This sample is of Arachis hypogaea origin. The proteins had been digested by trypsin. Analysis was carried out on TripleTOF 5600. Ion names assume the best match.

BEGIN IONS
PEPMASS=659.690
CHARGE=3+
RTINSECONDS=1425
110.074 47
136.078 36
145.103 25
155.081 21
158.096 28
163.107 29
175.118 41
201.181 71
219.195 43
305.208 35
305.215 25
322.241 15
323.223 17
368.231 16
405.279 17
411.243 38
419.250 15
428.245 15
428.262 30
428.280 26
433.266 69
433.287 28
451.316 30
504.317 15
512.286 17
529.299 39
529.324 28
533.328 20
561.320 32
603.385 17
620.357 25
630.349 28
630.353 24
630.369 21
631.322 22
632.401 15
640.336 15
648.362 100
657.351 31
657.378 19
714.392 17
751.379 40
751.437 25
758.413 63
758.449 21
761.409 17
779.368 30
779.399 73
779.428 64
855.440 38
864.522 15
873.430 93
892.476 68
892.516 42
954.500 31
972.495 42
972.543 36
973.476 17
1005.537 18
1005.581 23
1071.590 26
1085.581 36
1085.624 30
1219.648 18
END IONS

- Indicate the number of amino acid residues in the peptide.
  Length: 15 residues.

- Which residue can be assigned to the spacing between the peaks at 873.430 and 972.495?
  Taking the difference yields 99.065, in agreement with valine (V), residue mass 99.068.

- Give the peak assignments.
  175.118 y1
428.262 y4
529.299 y5
657.378 y6
758.413 y7
873.430 y8
972.495 y9
1085.581 y10
433.266 b1
561.320 b2
648.362 b3
779.399 b4
892.476 b5
1005.581 b6
1219.648 b8
411.243 y4-NH3
512.286 y5-NH3
640.336 y6-NH3
855.440 y8-H2O
954.500 y9-H2O
630.353 b3-H2O
631.322 b3-NH3
405.279 a1
533.328 a2
620.357 a3
155.081 internal PG
305.208 intact tag

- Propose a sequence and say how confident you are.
  (itraq8)-QQSMILVDTQTPGVR (prob. 0.99)

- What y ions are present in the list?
  y1, y4, y5, y6, y7, y8, y9 and y10.

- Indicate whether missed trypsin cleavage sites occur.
  No site was missed.